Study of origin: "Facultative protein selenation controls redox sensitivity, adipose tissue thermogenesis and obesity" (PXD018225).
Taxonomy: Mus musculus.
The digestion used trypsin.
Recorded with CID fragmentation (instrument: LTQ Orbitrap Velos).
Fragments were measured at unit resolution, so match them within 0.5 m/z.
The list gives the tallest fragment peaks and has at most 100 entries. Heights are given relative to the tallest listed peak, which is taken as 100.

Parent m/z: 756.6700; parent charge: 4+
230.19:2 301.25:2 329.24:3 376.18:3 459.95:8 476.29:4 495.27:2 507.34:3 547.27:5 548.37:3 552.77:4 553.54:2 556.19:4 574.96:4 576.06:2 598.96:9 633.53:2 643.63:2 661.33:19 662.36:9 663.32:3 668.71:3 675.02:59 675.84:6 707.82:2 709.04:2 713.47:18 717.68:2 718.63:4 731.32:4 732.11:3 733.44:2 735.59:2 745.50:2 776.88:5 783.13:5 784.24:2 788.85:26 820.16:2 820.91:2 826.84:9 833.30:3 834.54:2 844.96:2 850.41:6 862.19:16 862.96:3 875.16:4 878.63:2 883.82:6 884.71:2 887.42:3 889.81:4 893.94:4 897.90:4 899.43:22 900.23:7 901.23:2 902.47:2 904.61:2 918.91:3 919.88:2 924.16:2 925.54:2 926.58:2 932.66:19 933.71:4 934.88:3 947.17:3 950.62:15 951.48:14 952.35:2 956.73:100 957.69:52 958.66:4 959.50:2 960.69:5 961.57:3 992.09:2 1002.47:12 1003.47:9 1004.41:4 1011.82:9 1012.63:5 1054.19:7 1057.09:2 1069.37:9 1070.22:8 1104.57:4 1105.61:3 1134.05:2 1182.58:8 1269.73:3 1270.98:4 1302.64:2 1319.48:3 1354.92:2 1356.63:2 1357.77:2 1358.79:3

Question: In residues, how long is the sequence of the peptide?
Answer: It has 19 residues.

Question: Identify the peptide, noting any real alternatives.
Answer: (+229.16)-VFANPEDC(+125.05)AGFGK(+229.16)GENAK(+229.16)K(+229.16)
ID confidence: 99%

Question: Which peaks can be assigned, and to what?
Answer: b1 329.24; y1 376.18; y4 2+ 459.95; b2 476.29; b3 547.27; y11 3+ 598.96; b4 661.33; b4 isotope 662.36; y12 3+ 675.02; y13 3+ 713.47; y15 3+ 788.85; y16 3+ 826.84; y10 2+ 862.19; b6 887.42; y18 3+ 899.43; b13 2+ 960.69; b7 1002.47; b7 isotope 1003.47; y12 2+ 1011.82; y13 2+ 1069.37; y6 1104.57; y6 isotope 1105.61; y15 2+ 1182.58; b10 1358.79

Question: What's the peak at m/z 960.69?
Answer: m/z 960.69 = b13 2+; the first 13 residues (VFANPEDCAGFGK), charge 2+.

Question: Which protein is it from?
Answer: Microsomal glutathione S-transferase 1 (Mgst1, Q91VS7), residues 43 to 61.

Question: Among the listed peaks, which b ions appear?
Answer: b1, b2, b3, b4, b6, b7, b10 and b13.

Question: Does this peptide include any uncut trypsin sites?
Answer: No cut occurred after K13 and K18, so the count is 2.